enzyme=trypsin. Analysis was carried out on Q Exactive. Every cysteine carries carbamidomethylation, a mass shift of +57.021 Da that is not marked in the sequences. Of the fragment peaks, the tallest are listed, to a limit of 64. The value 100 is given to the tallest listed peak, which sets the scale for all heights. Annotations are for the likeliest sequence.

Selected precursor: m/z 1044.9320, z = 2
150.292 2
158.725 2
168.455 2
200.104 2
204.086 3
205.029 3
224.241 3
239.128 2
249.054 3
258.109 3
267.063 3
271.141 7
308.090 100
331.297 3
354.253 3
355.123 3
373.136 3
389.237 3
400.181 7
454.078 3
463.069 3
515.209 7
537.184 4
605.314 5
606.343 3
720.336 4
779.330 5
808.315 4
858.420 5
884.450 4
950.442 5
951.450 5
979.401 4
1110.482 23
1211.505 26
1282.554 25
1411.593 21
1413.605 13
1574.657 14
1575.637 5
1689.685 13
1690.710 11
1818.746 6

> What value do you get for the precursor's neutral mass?
2087.849 Da, from (m/z − 1.00728) × 2.

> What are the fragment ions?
[(389.237, "y3 +LEK"), (605.314, "y5 +TD"), (720.336, "y6 +D"), (950.442, "y8 +TE"), (1110.482, "y9 +C"), (1211.505, "y10 +T"), (1282.554, "y11 +A"), (1411.593, "y12 +E"), (1574.657, "y13 +Y"), (1689.685, "y14 +D"), (1818.746, "y15 +E"), (271.141, "b3 +AAQ"), (400.181, "b4 +E"), (515.209, "b5 +D"), (979.401, "b9"), (779.330, "y13-NH3^2"), (200.104, "internal AQ"), (258.109, "internal QE"), (355.123, "internal QED-H2O"), (373.136, "internal QED"), (537.184, "internal EDYE"), (951.450, "y8+i")]

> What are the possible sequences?
1. AAQEDYEATCTEDTDLEK	99%

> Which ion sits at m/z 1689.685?
Peak m/z 1689.685 -> y14: the last 14 residues (DYEATCTEDTDLEK), charge 1+.

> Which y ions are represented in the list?
y3, y5, y6, y8, y9, y10, y11, y12, y13, y14 and y15.

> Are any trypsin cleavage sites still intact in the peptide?
None.